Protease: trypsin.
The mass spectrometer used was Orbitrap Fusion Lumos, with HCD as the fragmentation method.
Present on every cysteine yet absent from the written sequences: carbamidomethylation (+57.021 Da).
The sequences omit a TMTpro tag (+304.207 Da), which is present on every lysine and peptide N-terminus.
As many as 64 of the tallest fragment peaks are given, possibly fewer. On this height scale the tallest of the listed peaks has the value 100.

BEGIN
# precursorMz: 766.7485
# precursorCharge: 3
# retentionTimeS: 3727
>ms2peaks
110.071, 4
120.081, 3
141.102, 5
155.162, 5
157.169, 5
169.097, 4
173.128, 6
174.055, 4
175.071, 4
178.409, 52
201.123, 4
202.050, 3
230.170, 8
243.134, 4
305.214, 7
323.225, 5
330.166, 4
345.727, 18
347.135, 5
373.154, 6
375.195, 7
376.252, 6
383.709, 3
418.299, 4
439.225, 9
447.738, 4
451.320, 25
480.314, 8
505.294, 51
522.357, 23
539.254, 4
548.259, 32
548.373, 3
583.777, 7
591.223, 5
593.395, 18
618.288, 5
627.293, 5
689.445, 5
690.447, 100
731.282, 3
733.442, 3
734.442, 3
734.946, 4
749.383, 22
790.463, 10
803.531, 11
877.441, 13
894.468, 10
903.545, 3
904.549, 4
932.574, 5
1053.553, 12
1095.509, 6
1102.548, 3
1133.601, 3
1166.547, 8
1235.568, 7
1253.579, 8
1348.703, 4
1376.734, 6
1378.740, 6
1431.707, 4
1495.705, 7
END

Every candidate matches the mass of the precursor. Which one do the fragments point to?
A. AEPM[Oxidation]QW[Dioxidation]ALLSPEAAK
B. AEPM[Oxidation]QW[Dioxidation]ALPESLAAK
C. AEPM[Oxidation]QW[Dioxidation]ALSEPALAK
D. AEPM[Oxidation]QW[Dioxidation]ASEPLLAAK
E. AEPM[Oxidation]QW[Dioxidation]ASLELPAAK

The answer is E.

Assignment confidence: 0.90
Peak annotations: 141.102 = int. PA-CO, 169.097 = int. PA, 173.128 = int. SL-CO, 201.123 = int. SL, 243.134 = int. LE, 305.214 = tag ion, 330.166 = int. SLE, 345.727 = y_4++, 347.135 = int. QW[Dioxidation], 373.154 = int. PM[Oxidation]Q, 376.252 = b_1, 451.320 = y_1, 505.294 = b_2, 522.357 = y_2, 591.223 = int. PM[Oxidation]QW[Dioxidation], 593.395 = y_3, 690.447 = y_4, 749.383 = b_4, 803.531 = y_5, 877.441 = b_5, 932.574 = y_6, 1095.509 = b_6, 1102.548 = b_7-CH4SO, 1166.547 = b_7, 1235.568 = b_8-H2O, 1253.579 = b_8, 1431.707 = b_10-CH4SO, 1495.705 = b_10